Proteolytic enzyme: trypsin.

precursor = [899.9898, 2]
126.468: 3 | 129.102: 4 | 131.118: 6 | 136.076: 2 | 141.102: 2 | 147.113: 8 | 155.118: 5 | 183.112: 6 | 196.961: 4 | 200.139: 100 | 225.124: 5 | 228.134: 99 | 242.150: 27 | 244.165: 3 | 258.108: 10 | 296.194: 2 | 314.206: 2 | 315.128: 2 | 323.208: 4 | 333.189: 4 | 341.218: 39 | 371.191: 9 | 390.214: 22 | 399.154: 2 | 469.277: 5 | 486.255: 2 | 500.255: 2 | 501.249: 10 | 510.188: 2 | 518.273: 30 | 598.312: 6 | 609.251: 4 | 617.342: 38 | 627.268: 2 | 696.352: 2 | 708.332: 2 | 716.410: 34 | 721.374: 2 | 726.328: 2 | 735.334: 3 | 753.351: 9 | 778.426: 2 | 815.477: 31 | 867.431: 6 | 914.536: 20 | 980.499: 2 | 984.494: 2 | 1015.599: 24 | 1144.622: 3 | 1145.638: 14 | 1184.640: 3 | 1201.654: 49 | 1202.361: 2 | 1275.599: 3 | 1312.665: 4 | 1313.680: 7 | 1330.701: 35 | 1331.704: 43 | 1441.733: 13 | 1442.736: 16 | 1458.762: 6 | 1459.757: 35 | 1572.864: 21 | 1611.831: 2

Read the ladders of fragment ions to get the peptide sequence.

The 2+ precursor at m/z 899.9898 corresponds to a neutral mass of 1797.965 Da.

y series read C-terminus first; origin at water plus a proton (19.018):
y1 147.113: +128.095 = K
y2 333.189: +186.076 = W
y3 390.214: +57.025 = G
y4 518.273: +128.059 = Q
y5 617.342: +99.069 = V
y6 716.410: +99.068 = V
y7 815.477: +99.067 = V
y8 914.536: +99.059 = V
y9 1015.599: +101.063 = T
y11 1201.654: +186.055 = possibly A + D, or E + G (order not shown)
y12 1330.701: +129.047 = E
y13 1458.762: +128.061 = Q
Going from the last y ion to the whole peptide (MH+): 340.21 = a gap of unknown composition

Reading from the N-terminal end, the b series starts at a proton (1.007):
b2 228.134: +227.127 = possibly A + R, or L/I + N, or Q + V (order not shown)
b3 341.218: +113.084 = L/I
b4 469.277: +128.059 = Q
b5 598.312: +129.035 = E
b ion 984.494: +386.182 = a gap of unknown composition

The steps fix {227.127}LQE{186.055}TVVVVQGWK, where a mass stands for residues that they leave open. Each L may be isoleucine.

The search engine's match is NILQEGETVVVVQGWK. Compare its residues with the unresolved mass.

The gap of 227.127 is NI, calculated 227.127.
The gap of 186.055 is GE, calculated 186.064.
Its calculated mass is 1797.962 Da, and the precursor gives 1797.965.

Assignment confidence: high, 99%
Marked peaks: y1 = 147.11; y2 = 333.19; y3 = 390.21; y4 = 518.27; y5 = 617.34; y6 = 716.41; y7 = 815.48; y8 = 914.54; y9 = 1015.60; y10 = 1144.62; y11 = 1201.65; y12 = 1330.70; y13 = 1458.76; b2 = 228.13; b3 = 341.22; b4 = 469.28; b5 = 598.31; b9 = 984.49; y1-H2O = 129.10; y4-NH3 = 501.25; y11-NH3 = 1184.64; y12-NH3 = 1313.68; y13-NH3 = 1441.73; y13-NH3^2+ = 721.37; b3-H2O = 323.21; b8-H2O = 867.43; a2 = 200.14; int. LQ = 242.15; int. QE = 258.11; int. QEG = 315.13; int. LQE = 371.19; y12 isotope = 1331.70; y13-NH3 isotope = 1442.74